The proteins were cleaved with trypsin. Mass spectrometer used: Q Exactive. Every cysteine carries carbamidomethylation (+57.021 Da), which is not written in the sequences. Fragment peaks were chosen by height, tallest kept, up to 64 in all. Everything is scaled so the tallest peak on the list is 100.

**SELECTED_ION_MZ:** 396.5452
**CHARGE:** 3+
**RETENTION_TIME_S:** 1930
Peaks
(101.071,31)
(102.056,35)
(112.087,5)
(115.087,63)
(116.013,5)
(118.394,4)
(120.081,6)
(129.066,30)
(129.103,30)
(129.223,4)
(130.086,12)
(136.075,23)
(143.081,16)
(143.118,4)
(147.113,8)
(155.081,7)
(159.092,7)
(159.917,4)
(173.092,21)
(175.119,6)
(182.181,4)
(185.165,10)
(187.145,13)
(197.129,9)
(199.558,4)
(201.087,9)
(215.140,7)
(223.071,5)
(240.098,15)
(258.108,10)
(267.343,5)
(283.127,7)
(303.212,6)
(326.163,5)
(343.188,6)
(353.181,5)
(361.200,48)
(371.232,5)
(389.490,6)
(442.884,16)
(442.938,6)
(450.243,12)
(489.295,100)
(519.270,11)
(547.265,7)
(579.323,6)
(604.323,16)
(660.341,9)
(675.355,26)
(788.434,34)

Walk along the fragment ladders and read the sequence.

With m/z 396.5452 and charge 3+, the precursor has a neutral mass of 1186.614 Da.

Here is the y series, read from the C-terminus and starting from water plus a proton (19.018):
y1 147.113: +128.095 = K
y2 303.212: +156.099 = R
y3 489.295: +186.083 = W
y4 604.323: +115.028 = D
y5 675.355: +71.032 = A
y6 788.434: +113.079 = L/I
Last y ion to MH+: 399.19 = a stretch of undetermined residues

Sequence with mass gaps: [gap 399.19]LADWRK. Any L could be I.

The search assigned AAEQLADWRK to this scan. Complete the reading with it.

399.19: AAEQ, 399.175 by calculation
Whole peptide: calculated 1186.609 Da, measured 1186.614.

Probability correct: 0.99
Fragment assignments:
| m/z | ion |
|---|---|
| 147.113 | y1+ |
| 303.212 | y2+ |
| 489.295 | y3+ |
| 604.323 | y4+ |
| 675.355 | y5+ |
| 788.434 | y6+ |
| 143.081 | b2+ |
| 129.103 | y1-H2O+ |
| 130.086 | y1-NH3+ |
| 450.243 | y7-NH3++ |
| 115.087 | a2+ |
| 173.092 | int AE-CO |
| 201.087 | int AE |
| 240.098 | int EQ-H2O |
| 258.108 | int EQ |
| 343.188 | int WR |
| 101.071 | Imm-Q |
| 102.056 | Imm-E |
| 112.087 | Imm-R-NH3 |
| 159.092 | Imm-W |